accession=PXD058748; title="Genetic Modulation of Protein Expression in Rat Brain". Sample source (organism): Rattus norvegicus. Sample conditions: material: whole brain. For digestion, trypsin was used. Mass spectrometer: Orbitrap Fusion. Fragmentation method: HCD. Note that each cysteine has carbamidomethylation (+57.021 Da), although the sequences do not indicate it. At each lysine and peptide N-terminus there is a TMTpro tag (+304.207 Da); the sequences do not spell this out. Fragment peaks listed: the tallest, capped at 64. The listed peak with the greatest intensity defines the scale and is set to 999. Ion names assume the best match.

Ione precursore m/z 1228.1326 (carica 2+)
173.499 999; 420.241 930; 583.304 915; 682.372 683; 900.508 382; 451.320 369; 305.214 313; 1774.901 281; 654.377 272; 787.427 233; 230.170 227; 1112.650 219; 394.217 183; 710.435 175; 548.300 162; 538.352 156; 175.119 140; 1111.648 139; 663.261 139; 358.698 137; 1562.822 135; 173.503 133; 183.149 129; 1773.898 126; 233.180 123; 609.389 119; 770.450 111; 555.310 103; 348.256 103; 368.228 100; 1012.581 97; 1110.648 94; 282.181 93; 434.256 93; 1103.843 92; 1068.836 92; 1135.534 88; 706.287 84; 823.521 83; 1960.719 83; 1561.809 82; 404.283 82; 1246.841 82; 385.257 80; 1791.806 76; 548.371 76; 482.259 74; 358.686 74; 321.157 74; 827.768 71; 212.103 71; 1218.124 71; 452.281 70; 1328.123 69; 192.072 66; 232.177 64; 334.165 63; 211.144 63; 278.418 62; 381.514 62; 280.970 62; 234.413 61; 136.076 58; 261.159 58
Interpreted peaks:
  420.241 b1+
  583.304 b2+
  682.372 b3+
  305.214 intact tag
  654.377 a3+
  175.119 y1+
  1111.648 y10+
  663.261 internal PDTYAD
  1562.822 y14+ isotope
  1773.898 y16+
  770.450 y7+
  555.310 a2+
  368.228 y3-NH3+
  1012.581 y9+
  1561.809 y14+
  385.257 y3+
  136.076 imm Y
Top candidate: DYVPDTYADVIEALSNPIR (near certain, 99%)
PTMs: only the fixed ones; Formula: C104[13C]7H172N24[15N]2O36; Intensity explained: 41%; Bonds covered: 9 of 18; Source protein: 1-phosphatidylinositol 4,5-bisphosphate phosphodiesterase beta-1 (Plcb1, P10687); Residues: 797-815; Species: Rattus norvegicus